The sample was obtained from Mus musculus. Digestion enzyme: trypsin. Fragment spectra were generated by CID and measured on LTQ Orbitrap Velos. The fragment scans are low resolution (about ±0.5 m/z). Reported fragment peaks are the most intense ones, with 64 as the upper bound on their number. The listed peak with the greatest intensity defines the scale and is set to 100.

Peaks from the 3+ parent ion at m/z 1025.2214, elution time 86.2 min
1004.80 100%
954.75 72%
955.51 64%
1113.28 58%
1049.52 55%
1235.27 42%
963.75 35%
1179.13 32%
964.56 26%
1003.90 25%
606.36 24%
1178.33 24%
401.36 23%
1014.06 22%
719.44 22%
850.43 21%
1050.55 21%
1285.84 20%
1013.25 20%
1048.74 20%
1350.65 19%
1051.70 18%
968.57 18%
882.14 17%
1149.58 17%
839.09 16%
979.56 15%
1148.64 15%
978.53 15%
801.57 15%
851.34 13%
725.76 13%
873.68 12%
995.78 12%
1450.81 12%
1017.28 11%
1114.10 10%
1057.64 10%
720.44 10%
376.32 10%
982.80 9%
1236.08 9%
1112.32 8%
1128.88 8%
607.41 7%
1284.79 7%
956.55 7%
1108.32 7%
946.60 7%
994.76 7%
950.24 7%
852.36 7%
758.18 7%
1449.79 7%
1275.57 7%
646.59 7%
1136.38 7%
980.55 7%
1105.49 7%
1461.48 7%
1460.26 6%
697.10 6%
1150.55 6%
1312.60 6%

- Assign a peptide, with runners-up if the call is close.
  [TMT6plex]-VK[TMT6plex]DPTEYTGPESYVAQMITEK[TMT6plex] (prob. 0.99)

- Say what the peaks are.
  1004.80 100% ?
954.75 72% b13-18(2+)
955.51 64% ?
1113.28 58% ?
1049.52 55% y7
1235.27 42% ?
963.75 35% b13(2+)
1179.13 32% ?
964.56 26% ?
1003.90 25% b14-18(2+)
606.36 24% y3
1178.33 24% b17(2+)
401.36 23% b3(2+)
1014.06 22% ?
719.44 22% y4
850.43 21% y5
1050.55 21% y7 iso1
1285.84 20% ?
1013.25 20% b14(2+)
1048.74 20% b15(2+)
1350.65 19% ?
1051.70 18% ?
968.57 18% ?
882.14 17% b12(2+)
1149.58 17% ?
839.09 16% ?
979.56 15% ?
1148.64 15% y8
978.53 15% y6
801.57 15% b3
851.34 13% y5 iso1
725.76 13% b9(2+)
873.68 12% ?
995.78 12% ?
1450.81 12% ?
1017.28 11% ?
1114.10 10% ?
1057.64 10% ?
720.44 10% y4 iso1
376.32 10% y1
982.80 9% ?
1236.08 9% ?
1112.32 8% ?
1128.88 8% ?
607.41 7% y3 iso1
1284.79 7% ?
956.55 7% ?
1108.32 7% ?
946.60 7% ?
994.76 7% ?
950.24 7% ?
852.36 7% ?
758.18 7% ?
1449.79 7% b9
1275.57 7% ?
646.59 7% b7(2+)
1136.38 7% ?
980.55 7% ?
1105.49 7% ?
1461.48 7% ?
1460.26 6% ?
697.10 6% b8(2+)
1150.55 6% ?
1312.60 6% ?

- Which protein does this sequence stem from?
  Inositol 1,4,5-trisphosphate-gated calcium channel ITPR2 (Itpr2, Q9Z329), residues 2601 to 2621.

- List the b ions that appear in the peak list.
  b3, b7, b8, b9, b12, b13, b14, b15 and b17.